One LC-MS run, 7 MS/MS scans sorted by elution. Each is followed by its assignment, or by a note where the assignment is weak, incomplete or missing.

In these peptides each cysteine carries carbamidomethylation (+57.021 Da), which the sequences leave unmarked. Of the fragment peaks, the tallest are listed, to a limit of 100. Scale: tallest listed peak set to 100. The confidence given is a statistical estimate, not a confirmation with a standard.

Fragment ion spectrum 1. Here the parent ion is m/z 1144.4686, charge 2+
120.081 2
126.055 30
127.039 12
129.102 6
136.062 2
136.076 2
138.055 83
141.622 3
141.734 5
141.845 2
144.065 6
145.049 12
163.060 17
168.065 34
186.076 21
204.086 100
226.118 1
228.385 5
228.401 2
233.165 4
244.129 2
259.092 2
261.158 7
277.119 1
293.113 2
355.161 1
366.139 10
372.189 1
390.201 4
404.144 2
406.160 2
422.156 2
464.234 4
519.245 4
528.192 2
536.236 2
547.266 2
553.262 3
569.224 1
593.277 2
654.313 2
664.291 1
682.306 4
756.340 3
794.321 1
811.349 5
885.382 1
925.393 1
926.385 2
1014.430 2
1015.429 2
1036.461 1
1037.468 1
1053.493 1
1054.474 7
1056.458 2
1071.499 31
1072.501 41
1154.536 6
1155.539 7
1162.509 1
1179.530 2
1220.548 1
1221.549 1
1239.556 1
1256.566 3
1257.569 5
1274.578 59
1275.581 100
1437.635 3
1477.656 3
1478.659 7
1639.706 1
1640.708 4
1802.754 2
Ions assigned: 204.086: HexNAc oxonium | 138.055: HexNAc fragment oxonium | 1274.578: Y1 | 1072.501: Y0 isotope | 168.065: HexNAc-2H2O oxonium | 1071.499: Y0 | 186.076: HexNAc-H2O oxonium | 366.139: HexHexNAc oxonium | 261.158: b2 | 129.102: y1-H2O | 144.065: HexNAc fragment oxonium | 811.349: b6 | 233.165: a2 | 390.201: b3 | 519.245: b4 | 682.306: b5 | 553.262: y4 | 1477.656: Y2 | 244.129: y2-NH3 | 293.113: int. EY | 259.092: int. EE | 422.156: int. EEY | 654.313: a5 | 120.081: imm. F | 406.160: int. FEE | 528.192: Hex2HexNAc oxonium | 536.236: y4-NH3 | 404.144: int. EEY-H2O | 136.076: imm. Y | 372.189: b3-H2O | 1639.706: Y3 | 925.393: b7 | 569.224: int. FEEY | 794.321: y6-NH3 | 664.291: b5-H2O | 277.119: int. FE
Candidate peptides:
  LFEEYEN[Glycan:HexNAc2Hex5]K: 90%

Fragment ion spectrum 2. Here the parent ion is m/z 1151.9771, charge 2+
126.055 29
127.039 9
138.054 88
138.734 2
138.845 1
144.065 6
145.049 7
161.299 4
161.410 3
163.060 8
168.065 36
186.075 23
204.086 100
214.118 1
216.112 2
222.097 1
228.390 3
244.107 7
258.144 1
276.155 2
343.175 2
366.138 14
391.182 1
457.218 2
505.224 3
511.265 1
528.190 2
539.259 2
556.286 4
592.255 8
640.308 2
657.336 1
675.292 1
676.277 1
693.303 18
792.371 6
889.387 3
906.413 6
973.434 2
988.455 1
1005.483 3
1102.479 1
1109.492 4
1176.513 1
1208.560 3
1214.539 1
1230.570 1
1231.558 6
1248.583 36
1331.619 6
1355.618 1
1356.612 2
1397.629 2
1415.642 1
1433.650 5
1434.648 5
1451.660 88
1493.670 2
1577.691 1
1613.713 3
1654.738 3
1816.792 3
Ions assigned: 204.086: HexNAc oxonium | 1451.660: Y1 | 138.054: HexNAc fragment oxonium | 168.065: HexNAc-2H2O oxonium | 1248.583: Y0 | 186.075: HexNAc-H2O oxonium | 693.303: y6 | 366.138: HexHexNAc oxonium | 592.255: y5 | 244.107: b2 | 144.065: HexNAc fragment oxonium | 792.371: y7 | 906.413: y8 | 556.286: b5 | 505.224: y4 | 1816.792: Y3 | 1654.738: Y2 | 889.387: y8-NH3 | 1005.483: y9 | 528.190: Hex2HexNAc oxonium | 539.259: b5-NH3 | 276.155: y2 | 216.112: a2 | 640.308: b6-NH3 | 343.175: b3 | 973.434: b9 | 457.218: b4 | 988.455: y9-NH3 | 657.336: b6 | 1102.479: b10 | 214.118: int. VN | 675.292: y6-H2O | 676.277: y6-NH3 | 258.144: y2-H2O | 391.182: y3
Candidate peptides:
  GWVN[Glycan:HexNAc2Hex4]VTSNDEK: 90%

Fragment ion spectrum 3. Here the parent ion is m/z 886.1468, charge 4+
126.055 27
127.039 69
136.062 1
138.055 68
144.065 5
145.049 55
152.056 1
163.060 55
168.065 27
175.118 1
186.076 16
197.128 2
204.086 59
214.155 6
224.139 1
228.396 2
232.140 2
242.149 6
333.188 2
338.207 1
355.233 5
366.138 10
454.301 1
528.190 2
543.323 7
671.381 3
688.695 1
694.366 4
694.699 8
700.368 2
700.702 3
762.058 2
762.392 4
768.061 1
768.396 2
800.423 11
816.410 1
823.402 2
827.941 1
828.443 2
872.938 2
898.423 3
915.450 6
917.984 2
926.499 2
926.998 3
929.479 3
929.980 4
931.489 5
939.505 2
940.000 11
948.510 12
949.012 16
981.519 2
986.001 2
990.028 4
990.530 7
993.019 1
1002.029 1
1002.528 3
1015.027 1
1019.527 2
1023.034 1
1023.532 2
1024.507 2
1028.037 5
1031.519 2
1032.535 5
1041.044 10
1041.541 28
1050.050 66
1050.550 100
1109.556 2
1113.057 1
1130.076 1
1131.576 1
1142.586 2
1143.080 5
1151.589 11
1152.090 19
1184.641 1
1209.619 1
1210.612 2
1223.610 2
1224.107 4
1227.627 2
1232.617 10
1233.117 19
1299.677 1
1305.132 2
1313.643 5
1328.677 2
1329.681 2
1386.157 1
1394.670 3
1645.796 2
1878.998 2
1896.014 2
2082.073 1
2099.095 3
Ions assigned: -
Candidate peptides: no confident match

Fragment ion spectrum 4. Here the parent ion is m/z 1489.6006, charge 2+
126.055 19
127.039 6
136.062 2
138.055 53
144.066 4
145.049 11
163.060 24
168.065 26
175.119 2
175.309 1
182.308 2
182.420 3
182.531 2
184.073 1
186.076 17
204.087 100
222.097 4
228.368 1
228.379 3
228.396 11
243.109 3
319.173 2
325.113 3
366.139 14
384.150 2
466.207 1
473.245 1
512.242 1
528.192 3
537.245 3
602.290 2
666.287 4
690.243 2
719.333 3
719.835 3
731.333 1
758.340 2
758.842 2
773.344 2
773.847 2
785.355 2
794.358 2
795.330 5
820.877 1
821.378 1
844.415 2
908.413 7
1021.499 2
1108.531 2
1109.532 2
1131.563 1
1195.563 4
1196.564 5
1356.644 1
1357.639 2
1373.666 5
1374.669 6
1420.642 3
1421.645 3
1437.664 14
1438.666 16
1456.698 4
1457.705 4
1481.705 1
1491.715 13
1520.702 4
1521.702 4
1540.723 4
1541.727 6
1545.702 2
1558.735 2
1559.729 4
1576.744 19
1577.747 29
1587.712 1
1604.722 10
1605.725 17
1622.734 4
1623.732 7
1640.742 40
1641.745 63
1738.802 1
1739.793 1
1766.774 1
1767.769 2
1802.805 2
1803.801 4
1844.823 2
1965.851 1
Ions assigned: 204.087: HexNAc oxonium | 1641.745: Y1 isotope | 138.055: HexNAc fragment oxonium | 1640.742: Y1 | 168.065: HexNAc-2H2O oxonium | 186.076: HexNAc-H2O oxonium | 1438.666: Y0 isotope | 366.139: HexHexNAc oxonium | 1437.664: Y0 | 908.413: y8 | 1196.564: y11 isotope | 795.330: y7 | 144.066: HexNAc fragment oxonium | 666.287: y6 | 1195.563: y11 | 528.192: Hex2HexNAc oxonium | 537.245: y5 | 719.835: Y0++ isotope | 719.333: Y0++ | 243.109: b2 | 1109.532: y10 isotope | 1108.531: y10 | 319.173: y3 | 844.415: y8-CH4SO | 175.119: y1 | 1021.499: y9 | 602.290: y6-CH4SO | 1131.563: y11-CH4SO | 821.378: Y1++ isotope | 731.333: y7-CH4SO | 473.245: y5-CH4SO | 466.207: y4 | 820.877: Y1++ | 512.242: b5-H2O
Candidate peptides:
  N[Glycan:HexNAc2Hex7]QSSILEEAM[Oxidation]GSR: 90%

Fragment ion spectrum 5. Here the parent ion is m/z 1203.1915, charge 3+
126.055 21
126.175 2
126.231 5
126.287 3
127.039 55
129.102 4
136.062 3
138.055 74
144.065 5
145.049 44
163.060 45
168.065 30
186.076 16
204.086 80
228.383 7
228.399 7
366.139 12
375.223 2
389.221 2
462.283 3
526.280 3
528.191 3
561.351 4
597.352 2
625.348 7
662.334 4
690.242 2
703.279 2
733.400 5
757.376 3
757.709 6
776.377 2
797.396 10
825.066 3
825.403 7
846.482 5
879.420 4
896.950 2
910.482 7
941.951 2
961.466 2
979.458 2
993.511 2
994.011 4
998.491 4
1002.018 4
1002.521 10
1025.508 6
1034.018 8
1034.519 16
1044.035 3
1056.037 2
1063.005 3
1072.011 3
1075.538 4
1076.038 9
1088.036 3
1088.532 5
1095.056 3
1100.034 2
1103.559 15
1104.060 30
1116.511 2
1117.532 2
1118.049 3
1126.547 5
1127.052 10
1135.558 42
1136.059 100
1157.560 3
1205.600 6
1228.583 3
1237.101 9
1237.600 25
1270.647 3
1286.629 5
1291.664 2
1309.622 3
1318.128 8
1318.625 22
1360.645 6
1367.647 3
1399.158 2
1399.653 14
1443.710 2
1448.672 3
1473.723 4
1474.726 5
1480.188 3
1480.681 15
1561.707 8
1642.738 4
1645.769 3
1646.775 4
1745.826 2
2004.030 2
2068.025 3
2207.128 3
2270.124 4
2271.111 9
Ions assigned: 1136.059: Y1++ isotope | 204.086: HexNAc oxonium | 138.055: HexNAc fragment oxonium | 1135.558: Y1++ | 168.065: HexNAc-2H2O oxonium | 1237.600: Y2++ isotope | 1318.625: Y3++ isotope | 1034.519: Y0++ isotope | 186.076: HexNAc-H2O oxonium | 366.139: HexHexNAc oxonium | 797.396: b7 | 1237.101: Y2++ | 2271.111: Y1 isotope | 1034.018: Y0++ | 1318.128: Y3++ | 625.348: b5 | 910.482: b8 | 825.403: Y2+++ isotope | 757.709: Y1+++ isotope | 144.065: HexNAc fragment oxonium | 846.482: b8-CH4SO | 733.400: b7-CH4SO | 662.334: y6 | 561.351: b5-CH4SO | 129.102: y1-H2O | 2270.124: Y1 | 526.280: b4 | 1157.560: y10 | 825.066: Y2+++ | 1367.647: y12-H2O | 1270.647: y11 | 1480.188: Y5++ | 528.191: Hex2HexNAc oxonium | 462.283: b4-CH4SO | 757.376: Y1+++ | 1399.158: Y4++ | 375.223: y3 | 961.466: y17-NH3++ | 776.377: y7 | 597.352: a5 | 389.221: b3 | 1291.664: b11
Candidate peptides:
  KM[Oxidation]IHVGDLPFHN[Glycan:HexNAc2Hex7]GTEVEK: 90%

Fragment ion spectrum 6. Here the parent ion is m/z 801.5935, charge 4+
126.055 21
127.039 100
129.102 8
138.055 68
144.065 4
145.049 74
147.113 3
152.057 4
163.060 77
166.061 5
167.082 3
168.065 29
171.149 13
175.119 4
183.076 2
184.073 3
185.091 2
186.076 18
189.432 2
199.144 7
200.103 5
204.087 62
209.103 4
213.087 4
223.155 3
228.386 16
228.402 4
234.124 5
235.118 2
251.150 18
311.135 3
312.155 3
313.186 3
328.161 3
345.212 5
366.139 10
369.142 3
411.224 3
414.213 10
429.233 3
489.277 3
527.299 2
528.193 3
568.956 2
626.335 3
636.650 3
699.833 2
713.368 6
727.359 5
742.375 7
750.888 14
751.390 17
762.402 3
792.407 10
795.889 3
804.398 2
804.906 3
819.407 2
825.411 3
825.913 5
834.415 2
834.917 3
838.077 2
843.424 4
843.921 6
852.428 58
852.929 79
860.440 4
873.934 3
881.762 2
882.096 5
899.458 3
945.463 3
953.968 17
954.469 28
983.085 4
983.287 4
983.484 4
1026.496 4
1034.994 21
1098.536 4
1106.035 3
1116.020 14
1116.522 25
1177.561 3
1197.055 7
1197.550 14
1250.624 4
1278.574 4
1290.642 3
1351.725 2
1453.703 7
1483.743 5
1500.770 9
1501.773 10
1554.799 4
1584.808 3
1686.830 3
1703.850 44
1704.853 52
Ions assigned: 852.929: Y1++ isotope | 138.055: HexNAc fragment oxonium | 204.087: HexNAc oxonium | 852.428: Y1++ | 1704.853: Y1 isotope | 1703.850: Y1 | 168.065: HexNAc-2H2O oxonium | 954.469: Y2++ isotope | 1116.522: Y4++ isotope | 1034.994: Y3++ | 251.150: b2 | 186.076: HexNAc-H2O oxonium | 751.390: Y0++ isotope | 953.968: Y2++ | 1116.020: Y4++ | 750.888: Y0++ | 1197.550: Y5++ isotope | 414.213: b3 | 1501.773: Y0 isotope | 366.139: HexHexNAc oxonium | 1500.770: Y0 | 1197.055: Y5++ | 713.368: y6 | 860.440: y7 | 175.119: y1 | 144.065: HexNAc fragment oxonium | 1250.624: y10 | 489.277: y4 | 626.335: y5 | 528.193: Hex2HexNAc oxonium | 223.155: a2 | 527.299: b4
Candidate peptides:
  LHYLN[Glycan:HexNAc2Hex8]FSHNSIR: 90%

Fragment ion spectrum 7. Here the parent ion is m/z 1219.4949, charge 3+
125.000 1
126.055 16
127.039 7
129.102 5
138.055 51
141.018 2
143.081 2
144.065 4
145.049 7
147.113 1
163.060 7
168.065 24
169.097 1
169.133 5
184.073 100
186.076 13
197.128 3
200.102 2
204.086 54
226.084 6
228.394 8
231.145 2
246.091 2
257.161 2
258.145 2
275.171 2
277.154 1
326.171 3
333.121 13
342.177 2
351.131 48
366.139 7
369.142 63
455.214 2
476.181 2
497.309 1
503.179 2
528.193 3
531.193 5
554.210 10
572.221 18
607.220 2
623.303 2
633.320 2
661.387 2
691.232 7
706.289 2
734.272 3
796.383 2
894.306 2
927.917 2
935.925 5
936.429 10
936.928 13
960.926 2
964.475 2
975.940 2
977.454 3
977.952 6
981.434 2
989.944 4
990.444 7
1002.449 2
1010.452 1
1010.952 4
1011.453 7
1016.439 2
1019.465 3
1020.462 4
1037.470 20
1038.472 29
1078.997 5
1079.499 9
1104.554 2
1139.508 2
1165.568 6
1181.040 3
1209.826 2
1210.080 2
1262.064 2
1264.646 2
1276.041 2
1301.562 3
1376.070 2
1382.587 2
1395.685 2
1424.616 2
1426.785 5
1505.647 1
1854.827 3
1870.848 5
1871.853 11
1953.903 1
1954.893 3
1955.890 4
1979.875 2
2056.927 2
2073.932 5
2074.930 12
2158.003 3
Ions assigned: 204.086: HexNAc oxonium | 138.055: HexNAc fragment oxonium | 1038.472: y9 isotope | 168.065: HexNAc-2H2O oxonium | 1037.470: y9 | 186.076: HexNAc-H2O oxonium | 936.928: Y0++ 2nd isotope | 2074.930: Y1 isotope | 1871.853: Y0 isotope | 936.429: Y0++ isotope | 366.139: HexHexNAc oxonium | 1165.568: y10 | 2073.932: Y1 | 935.925: Y0++ | 1870.848: Y0 | 129.102: y1-H2O | 1020.462: y9-H2O isotope | 144.065: HexNAc fragment oxonium | 528.193: Hex2HexNAc oxonium | 1019.465: y9-H2O | 258.145: y2-NH3 | 275.171: y2 | 607.220: b5 | 706.289: b6 | 476.181: b4 | 1264.646: y11 | 257.161: y2-H2O | 1395.685: y12 | 633.320: y6 | 246.091: b2 | 147.113: y1
Candidate peptides:
  N[Glycan:HexNAc4Hex6]MTEMVKPCFSAAEQK selected as M+1: 90%

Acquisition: Organisms in this study: Spodoptera frugiperda and Trichoplusia ni. Sf9 cells grown 4 days in plain IPL-41 medium, lysed in urea, reduced, alkylated and trypsin-digested; C18-SPE cleanup, then IP-HILIC (TSK-Amide 80) glycopeptide fractionation; data-dependent nanoLC-ESI-MS/MS on an Orbitrap Exploris 480. Experimental condition: strain: Sf9; material: whole cell lysate; medium: IPL-41 medium without additives; time: 4 days; extract: tryptic glycopeptides, IP-HILIC enriched; fraction: IP-HILIC fraction 35. The peptides result from digestion with trypsin. Measured on Orbitrap Exploris 480.